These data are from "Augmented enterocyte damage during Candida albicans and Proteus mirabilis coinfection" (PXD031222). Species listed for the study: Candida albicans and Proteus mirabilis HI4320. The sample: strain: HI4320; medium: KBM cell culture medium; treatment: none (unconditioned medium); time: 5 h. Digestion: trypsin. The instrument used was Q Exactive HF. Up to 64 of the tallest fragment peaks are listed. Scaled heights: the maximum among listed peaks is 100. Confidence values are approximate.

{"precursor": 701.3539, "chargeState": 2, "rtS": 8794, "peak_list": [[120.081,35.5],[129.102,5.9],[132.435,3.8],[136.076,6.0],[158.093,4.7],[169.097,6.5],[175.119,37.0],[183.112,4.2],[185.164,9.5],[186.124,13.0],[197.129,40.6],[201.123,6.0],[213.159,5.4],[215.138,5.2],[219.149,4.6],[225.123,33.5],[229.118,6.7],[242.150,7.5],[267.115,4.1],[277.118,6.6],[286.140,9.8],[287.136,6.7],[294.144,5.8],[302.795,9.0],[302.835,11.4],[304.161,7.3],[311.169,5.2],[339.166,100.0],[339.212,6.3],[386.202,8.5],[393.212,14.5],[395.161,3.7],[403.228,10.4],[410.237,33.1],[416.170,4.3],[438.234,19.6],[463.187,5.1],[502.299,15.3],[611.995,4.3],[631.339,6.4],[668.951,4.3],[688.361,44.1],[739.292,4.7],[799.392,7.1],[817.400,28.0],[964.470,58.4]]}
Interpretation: (pyro)-QLNVFEGEVVER
Confidence: 99%
Modified residues: cyclisation to pyroglutamate on the N-terminus
Elemental formula: C62H96N16O21
Monoisotopic mass: 1400.6936 Da
Matched intensity: 78%
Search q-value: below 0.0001
From protein: DNA-directed RNA polymerase subunit beta' (rpoC, B4EYU8)
Position in protein: 1195-1206
Peak identities:
- 339.166: b3
- 964.470: y8
- 688.361: y6
- 197.129: a2
- 175.119: y1
- 120.081: immonium F
- 225.123: b2
- 410.237: a4
- 817.400: y7
- 438.234: b4
- 502.299: y4
- 403.228: y3
- 286.140: int GEV
- 386.202: y3-NH3
- 304.161: y2
- 799.392: y7-H2O
- 229.118: int EV
- 287.136: y2-NH3
- 277.118: int FE
- 631.339: y5
- 201.123: int EV-CO
- 311.169: a3
- 158.093: y1-NH3